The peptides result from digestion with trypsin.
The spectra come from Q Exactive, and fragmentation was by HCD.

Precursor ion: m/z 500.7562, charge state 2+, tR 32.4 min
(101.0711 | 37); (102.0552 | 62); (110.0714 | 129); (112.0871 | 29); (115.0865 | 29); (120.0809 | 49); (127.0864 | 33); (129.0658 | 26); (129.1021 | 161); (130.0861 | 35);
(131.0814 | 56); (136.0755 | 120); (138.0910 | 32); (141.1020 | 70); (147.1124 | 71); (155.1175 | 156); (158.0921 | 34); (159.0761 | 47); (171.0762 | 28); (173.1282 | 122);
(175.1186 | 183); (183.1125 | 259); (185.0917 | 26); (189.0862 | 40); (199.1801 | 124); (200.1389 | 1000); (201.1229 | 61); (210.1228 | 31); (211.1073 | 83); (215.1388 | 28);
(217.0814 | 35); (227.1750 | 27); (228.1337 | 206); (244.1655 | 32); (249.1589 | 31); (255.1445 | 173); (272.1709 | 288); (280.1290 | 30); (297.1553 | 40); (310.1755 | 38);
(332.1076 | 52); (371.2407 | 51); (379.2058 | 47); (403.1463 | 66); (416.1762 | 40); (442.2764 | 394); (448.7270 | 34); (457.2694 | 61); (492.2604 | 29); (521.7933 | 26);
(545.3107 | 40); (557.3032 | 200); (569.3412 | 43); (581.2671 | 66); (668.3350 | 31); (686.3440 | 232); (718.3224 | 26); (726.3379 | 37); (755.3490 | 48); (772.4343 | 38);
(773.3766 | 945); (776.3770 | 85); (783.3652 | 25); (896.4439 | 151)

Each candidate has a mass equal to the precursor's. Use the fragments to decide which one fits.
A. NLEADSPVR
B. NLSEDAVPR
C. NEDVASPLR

B. Match counts for b and y ions: 4 for A, 8 for B and 2 for C.

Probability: 99%
Fragment annotation:
200.14 → a2
773.38 → y7
442.28 → y4
272.17 → y2
183.11 → int. LS-H2O
686.34 → y6
228.13 → b2
557.30 → y5
175.12 → y1
255.14 → y2-NH3
173.13 → int. LS-CO
211.11 → b2-NH3
403.15 → int. SEDA
102.06 → E immonium
201.12 → int. LS
332.11 → int. SED
371.24 → y3
189.09 → int. SE-CO
297.16 → b3-H2O
217.08 → int. SE
158.09 → y1-NH3
668.34 → y6-H2O
210.12 → b2-H2O
112.09 → R-NH3 immonium